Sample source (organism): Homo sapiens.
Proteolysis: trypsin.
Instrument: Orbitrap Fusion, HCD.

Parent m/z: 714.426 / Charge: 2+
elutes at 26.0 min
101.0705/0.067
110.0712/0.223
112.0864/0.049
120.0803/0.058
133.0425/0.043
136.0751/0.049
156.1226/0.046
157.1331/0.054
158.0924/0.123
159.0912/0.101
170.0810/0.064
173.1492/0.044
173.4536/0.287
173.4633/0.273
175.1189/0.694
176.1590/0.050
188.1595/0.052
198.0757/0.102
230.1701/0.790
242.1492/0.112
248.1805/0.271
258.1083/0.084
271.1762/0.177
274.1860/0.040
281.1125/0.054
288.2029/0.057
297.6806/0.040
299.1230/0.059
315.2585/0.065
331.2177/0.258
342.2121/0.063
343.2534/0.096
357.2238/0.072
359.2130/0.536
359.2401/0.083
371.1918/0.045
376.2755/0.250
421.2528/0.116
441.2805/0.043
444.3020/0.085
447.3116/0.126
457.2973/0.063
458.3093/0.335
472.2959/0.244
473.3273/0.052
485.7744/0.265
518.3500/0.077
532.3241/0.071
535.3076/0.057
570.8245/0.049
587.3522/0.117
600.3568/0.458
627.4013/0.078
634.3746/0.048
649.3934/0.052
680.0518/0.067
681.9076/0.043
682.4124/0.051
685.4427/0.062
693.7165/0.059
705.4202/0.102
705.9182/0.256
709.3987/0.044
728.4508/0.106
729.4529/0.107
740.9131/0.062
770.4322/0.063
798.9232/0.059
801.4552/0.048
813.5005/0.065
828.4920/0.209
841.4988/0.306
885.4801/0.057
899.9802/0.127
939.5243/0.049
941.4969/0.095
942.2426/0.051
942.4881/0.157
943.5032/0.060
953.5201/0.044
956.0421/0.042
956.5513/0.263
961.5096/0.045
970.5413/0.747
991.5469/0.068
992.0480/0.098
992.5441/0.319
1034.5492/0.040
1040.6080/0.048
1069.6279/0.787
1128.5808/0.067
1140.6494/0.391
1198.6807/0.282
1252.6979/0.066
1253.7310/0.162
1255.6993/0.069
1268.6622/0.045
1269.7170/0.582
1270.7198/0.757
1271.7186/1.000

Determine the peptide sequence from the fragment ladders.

Charge 2+ and m/z 714.426 put the neutral mass of the precursor at 1426.837 Da.

Beginning at water plus a proton (19.018), read the y ions from the C-terminus:
y1 175.1189: +156.1011 = R
y2 288.2029: +113.0840 = L/I
y3 359.2401: +71.0372 = A
y4 458.3093: +99.0692 = V
y5 587.3522: +129.0429 = E
y7 828.4920: +241.1398 = perhaps L/I + Q (order unknown)
y8 956.5513: +128.0593 = Q
The gap from the last y ion to the whole peptide (MH+) is 471.29, which corresponds to perhaps E + L/I, after taking off the terminal +229.16 (order unknown)

The b-ion series, read from the N-terminus, with a start of 1.007 (one proton):
b1 359.2130: +358.2057 = E with the terminal +229.16
b2 472.2959: +113.0829 = L/I
b3 600.3568: +128.0609 = Q
b5 841.4988: +241.1420 = perhaps L/I + Q (order unknown)
b6 970.5413: +129.0425 = E
b8 1140.6494: +170.1081 = perhaps A + V, or G + L/I (order unknown)
b9 1253.7310: +113.0816 = L/I
Between the last b ion and the whole peptide (MH+ - H2O): 156.10 = R

Result: [+229.1629]-ELQ<gap 241.1420>EVALR, incomplete where a mass is shown. L stands for leucine or isoleucine, which have the same mass.

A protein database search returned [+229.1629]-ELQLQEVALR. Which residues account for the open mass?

LQ accounts for the 241.1420 gap (calc. 241.143).
Whole peptide: calculated 1426.835 Da, measured 1426.837.

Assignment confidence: 0.99
Peaks accounted for: 101.0705 -> Imm-Q, 112.0864 -> Imm-R-17, 158.0924 -> y1-17, 175.1189 -> y1, 230.1701 -> intact tag, 242.1492 -> int LQ, 258.1083 -> int QE, 271.1762 -> y2-17, 288.2029 -> y2, 331.2177 -> a1, 342.2121 -> y3-17, 359.2130 -> b1, 359.2401 -> y3, 371.1918 -> int LQE, 441.2805 -> y4-17, 444.3020 -> a2, 458.3093 -> y4, 472.2959 -> b2, 587.3522 -> y5, 600.3568 -> b3, 705.4202 -> precursor-18^2, 705.9182 -> precursor-17^2, 813.5005 -> a5, 828.4920 -> y7, 841.4988 -> b5, 939.5243 -> y8-17, 953.5201 -> b6-17, 956.5513 -> y8, 970.5413 -> b6, 1140.6494 -> b8, 1253.7310 -> b9